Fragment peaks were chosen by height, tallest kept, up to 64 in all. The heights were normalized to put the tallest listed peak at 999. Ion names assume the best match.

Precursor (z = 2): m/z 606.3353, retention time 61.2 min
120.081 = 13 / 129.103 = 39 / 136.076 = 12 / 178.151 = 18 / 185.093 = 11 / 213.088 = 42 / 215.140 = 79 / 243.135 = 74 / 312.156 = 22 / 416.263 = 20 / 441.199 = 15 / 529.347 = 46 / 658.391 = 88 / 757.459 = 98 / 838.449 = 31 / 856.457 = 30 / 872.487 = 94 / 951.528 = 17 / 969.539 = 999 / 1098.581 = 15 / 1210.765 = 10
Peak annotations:
ion	m/z
y_8	969.539
y_6	757.459
y_7	872.487
y_5	658.391
a_2	215.140
b_2	243.135
y_4	529.347
internal PD	213.088
internal PDV	312.156
y_3	416.263
y_8-H2O	951.528
y_9	1098.581
internal EPDV	441.199
internal PD-CO	185.093
Leading candidate: IEPDVELQRI (confidence 0.99)
Calculated monoisotopic mass: 1210.6558 Da; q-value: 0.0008; Organism: Homo sapiens; Residues the ladder does not order: Q8-I10

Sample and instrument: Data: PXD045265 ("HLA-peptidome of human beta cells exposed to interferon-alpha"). Source species: Homo sapiens. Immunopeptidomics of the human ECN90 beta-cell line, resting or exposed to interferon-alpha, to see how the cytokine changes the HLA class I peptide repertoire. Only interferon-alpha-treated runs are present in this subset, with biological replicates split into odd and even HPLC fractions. HLA-I immunoprecipitation with W6/32 antibody, peptides eluted in 10% acetic acid, fractionated by RP-HPLC (odd/even pools), analysed on Ultimate 3000 RSLCnano with Fusion Lumos, C18 column, DDA, label-free. Experimental condition: strain: ECN90 beta-cell line; material: pancreatic beta cells; treatment: interferon-alpha; fraction: even HPLC fractions pool. These peptides were analyzed without prior protease digestion.